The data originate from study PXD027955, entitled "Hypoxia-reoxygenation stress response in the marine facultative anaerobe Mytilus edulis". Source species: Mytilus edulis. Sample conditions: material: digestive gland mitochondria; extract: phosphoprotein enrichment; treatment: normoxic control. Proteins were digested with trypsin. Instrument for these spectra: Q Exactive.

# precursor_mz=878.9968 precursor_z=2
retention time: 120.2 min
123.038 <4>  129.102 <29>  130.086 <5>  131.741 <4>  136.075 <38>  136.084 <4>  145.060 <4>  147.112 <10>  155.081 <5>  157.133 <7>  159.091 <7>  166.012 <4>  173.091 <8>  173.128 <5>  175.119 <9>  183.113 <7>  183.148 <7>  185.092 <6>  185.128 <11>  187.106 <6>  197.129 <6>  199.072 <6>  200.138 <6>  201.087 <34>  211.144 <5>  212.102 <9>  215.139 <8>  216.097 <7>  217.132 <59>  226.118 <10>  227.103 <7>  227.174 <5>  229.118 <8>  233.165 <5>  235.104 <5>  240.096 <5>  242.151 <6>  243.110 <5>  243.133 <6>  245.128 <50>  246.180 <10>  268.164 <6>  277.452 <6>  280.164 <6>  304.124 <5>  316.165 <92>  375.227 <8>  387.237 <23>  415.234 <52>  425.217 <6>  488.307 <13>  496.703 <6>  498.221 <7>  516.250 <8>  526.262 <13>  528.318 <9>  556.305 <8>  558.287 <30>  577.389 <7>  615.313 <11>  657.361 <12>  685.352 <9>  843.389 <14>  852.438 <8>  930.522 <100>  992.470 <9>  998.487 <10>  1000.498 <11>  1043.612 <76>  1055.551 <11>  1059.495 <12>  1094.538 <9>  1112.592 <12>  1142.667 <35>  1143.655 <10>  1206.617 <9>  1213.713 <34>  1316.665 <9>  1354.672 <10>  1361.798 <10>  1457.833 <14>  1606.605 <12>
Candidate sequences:
1. EAVPFAVIGANTVIEVK - 99%
Modifications: none | Theoretical neutral mass: 1755.9771 Da | Matched intensity: 48% | Bonds covered: 10 of 16 | Organism: Mytilus edulis | Neutral mass: 1755.979 Da
Assignments:
147.11: y1
246.18: y2
375.23: y3
488.31: y4
930.52: y9
1043.61: y10
1142.67: y11
1213.71: y12
1457.83: y14
201.09: b2
615.31: b6
129.10: y1-H2O
130.09: y1-NH3
526.26: b5-H2O
173.09: a2
242.15: int IGA
243.11: int GAN
268.16: int AVP
316.17: int PFA
415.23: int AVPF
528.32: int PFAVI